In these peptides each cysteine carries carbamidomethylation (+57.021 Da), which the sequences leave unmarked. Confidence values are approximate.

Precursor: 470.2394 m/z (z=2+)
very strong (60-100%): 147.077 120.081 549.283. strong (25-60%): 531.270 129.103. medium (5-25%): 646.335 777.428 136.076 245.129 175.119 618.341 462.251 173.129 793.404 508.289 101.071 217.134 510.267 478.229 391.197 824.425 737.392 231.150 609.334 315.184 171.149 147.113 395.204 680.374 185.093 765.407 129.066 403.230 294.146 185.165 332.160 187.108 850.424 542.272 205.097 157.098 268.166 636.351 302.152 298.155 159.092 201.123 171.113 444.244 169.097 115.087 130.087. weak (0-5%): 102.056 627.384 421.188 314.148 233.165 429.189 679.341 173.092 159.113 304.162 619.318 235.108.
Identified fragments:
| m/z | ion |
|---|---|
| 120.081 | imm. F |
| 129.066 | y2-H2O |
| 147.077 | y2 |
| 157.098 | SP-CO internal |
| 159.092 | imm. W |
| 185.093 | SP internal |
| 205.097 | FG internal |
| 217.134 | PF-CO internal |
| 235.108 | FS internal |
| 245.129 | PF internal |
| 294.146 | y3 |
| 298.155 | b2-NH3 |
| 302.152 | PFG internal |
| 314.148 | FSP-H2O internal |
| 315.184 | b2 |
| 332.160 | FSP internal |
| 391.197 | y4 |
| 421.188 | WFS internal |
| 444.244 | b3-H2O |
| 462.251 | b3 |
| 478.229 | y5 |
| 531.270 | b4-H2O |
| 549.283 | b4 |
| 618.341 | a5 |
| 646.335 | b5 |
| 765.407 | a6 |
| 793.404 | b6 |
| 850.424 | b7 |
Peptide call: KWFSPFGA
Est. probability: 0.99
Next best: n/a
Formula: C48H62N10O10
Calculated monoisotopic mass: 938.4650 Da
Matched intensity: 60%
Bond coverage: 6 of 7
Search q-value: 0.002
Source protein: Bifunctional ligase/repressor BirA (birA, P06709)
Species: Escherichia coli
Precursor neutral mass: 938.464 Da
Specificity: one end was not made by the enzyme

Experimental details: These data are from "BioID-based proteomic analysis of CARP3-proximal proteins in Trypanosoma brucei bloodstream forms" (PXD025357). Sample origin: Trypanosoma brucei. The sample: material: cells; time: bloodstream form. The sample was digested using trypsin. The mass spectrometer was Q Exactive. The peak lists were processed by MaxQuant, which moves fragments of known charge to their 1+ m/z.